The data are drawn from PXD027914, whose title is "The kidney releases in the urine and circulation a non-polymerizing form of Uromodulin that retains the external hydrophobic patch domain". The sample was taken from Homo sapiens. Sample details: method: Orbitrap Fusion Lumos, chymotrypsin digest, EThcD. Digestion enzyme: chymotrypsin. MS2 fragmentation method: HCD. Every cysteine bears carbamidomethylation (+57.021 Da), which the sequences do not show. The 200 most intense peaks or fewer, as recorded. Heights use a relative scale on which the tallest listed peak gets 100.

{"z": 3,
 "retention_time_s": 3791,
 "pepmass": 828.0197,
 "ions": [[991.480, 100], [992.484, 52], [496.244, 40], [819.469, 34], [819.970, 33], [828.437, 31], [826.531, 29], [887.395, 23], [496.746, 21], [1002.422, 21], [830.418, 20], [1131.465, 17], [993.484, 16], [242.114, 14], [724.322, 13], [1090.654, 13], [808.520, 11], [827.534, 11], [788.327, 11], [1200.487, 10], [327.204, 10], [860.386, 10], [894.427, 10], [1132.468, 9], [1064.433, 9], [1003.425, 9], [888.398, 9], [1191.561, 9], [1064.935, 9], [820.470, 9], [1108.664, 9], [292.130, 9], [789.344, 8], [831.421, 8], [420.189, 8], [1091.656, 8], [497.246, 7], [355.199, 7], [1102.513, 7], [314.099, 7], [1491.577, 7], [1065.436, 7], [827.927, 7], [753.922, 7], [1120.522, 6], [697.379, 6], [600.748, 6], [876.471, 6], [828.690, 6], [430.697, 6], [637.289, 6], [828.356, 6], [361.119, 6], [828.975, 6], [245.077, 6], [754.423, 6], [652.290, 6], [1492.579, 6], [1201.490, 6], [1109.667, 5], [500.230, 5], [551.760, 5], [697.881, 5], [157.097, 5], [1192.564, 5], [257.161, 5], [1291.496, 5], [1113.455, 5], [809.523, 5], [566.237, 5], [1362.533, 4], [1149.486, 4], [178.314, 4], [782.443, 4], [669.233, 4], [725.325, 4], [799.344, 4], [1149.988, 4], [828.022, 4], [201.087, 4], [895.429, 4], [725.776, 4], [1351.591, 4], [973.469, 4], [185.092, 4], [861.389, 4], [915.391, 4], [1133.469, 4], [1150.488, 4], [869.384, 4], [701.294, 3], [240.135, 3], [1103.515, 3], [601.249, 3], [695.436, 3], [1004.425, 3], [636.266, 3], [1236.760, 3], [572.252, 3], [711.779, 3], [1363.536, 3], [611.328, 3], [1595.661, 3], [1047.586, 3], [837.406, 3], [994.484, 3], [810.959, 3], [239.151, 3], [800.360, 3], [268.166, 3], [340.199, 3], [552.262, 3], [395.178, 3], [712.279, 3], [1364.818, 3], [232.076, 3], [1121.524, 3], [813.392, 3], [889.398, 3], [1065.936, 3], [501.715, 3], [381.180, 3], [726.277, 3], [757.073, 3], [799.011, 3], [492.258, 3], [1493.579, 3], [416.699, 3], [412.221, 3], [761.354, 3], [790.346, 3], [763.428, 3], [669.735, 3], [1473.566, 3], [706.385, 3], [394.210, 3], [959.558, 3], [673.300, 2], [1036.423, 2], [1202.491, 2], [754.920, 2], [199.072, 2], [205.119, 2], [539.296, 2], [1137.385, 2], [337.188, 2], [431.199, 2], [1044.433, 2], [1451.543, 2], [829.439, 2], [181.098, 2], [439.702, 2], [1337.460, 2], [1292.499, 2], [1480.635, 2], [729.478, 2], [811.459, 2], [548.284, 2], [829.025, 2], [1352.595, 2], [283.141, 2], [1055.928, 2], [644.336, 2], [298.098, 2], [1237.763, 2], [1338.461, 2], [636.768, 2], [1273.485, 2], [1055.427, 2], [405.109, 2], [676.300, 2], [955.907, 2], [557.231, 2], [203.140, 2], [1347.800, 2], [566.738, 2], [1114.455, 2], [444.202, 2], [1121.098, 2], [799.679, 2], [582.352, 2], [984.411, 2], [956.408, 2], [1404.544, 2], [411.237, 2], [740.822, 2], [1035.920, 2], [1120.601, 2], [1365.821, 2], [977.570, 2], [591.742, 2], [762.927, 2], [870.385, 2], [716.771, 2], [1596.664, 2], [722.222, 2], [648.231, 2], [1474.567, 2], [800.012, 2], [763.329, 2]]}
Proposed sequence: SPGLGCTDVDECAEPGLSHCHAL (confidence 95%)
Error: +0.6 ppm | Bonds covered: 21 of 22 | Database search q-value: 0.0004 | Protein: Uromodulin (UMOD, P07911) | Location: 101-123 | Protein's organism: Homo sapiens
Annotated peaks: y2 = 203.140, y3 = 340.199, y4 = 500.230, y5 = 637.289, y6 = 724.322, y7 = 837.406, y8 = 894.427, y9 = 991.480, y9++ = 496.244, y10 = 1120.522, y11 = 1191.561, y12 = 1351.591, y12++ = 676.300, y13 = 1480.635, y13++ = 740.822, y14 = 1595.661, y17++ = 955.907, y18++ = 1035.920, y19++ = 1064.433, y21++ = 1149.486, y22+++ = 799.011, b2 = 185.092, b3 = 242.114, b4 = 355.199, b5 = 412.221, b6 = 572.252, b7 = 673.300, b8 = 788.327, b9 = 887.395, b10 = 1002.422, b11 = 1131.465, b12 = 1291.496, b13 = 1362.533, b14 = 1491.577, y9-H2O = 973.469, y10-H2O = 1102.513, y10-H2O++ = 551.760, y19-H2O++ = 1055.427, b4-H2O = 337.188, b5-H2O = 394.210, b9-H2O = 869.384, b10-H2O = 984.411, b11-H2O = 1113.455, b12-H2O = 1273.485, b14-H2O = 1473.566, a2 = 157.097, a4 = 327.204, precursor+++ = 828.022, int. AE = 201.087, int. CA = 232.076, int. DE = 245.077, int. PGL = 268.166, int. HC = 298.098, int. ECA = 361.119, int. DEC = 405.109, int. PGLSH = 492.258, int. PGLSHC = 652.290, y9++ M+1 = 496.746, y9++ M+2 = 497.246, y10-H2O++ M+1 = 552.262, y6 M+1 = 725.325, y22+++ M+1 = 799.344, y22+++ M+2 = 799.679, y22+++ M+3 = 800.012, precursor+++ M+1 = 828.356, precursor+++ M+2 = 828.690, precursor+++ M+3 = 829.025, b9-H2O M+1 = 870.385, b9 M+1 = 888.398, b9 M+2 = 889.398, y8 M+1 = 895.429, y17++ M+1 = 956.408, y9 M+1 = 992.484, y9 M+2 = 993.484, y9 M+3 = 994.484, b10 M+1 = 1003.425, b10 M+2 = 1004.425, y18++ M+1 = 1036.423, y19-H2O++ M+1 = 1055.928, y19++ M+1 = 1064.935, y19++ M+2 = 1065.436, y19++ M+3 = 1065.936, y10-H2O M+1 = 1103.515, b11-H2O M+1 = 1114.455, y10 M+1 = 1121.524, b11 M+1 = 1132.468, b11 M+2 = 1133.469, y21++ M+1 = 1149.988, y21++ M+2 = 1150.488, y11 M+1 = 1192.564, b12 M+1 = 1292.499, y12 M+1 = 1352.595, b13 M+1 = 1363.536, b14-H2O M+1 = 1474.567, b14 M+1 = 1492.579, b14 M+2 = 1493.579, y14 M+1 = 1596.664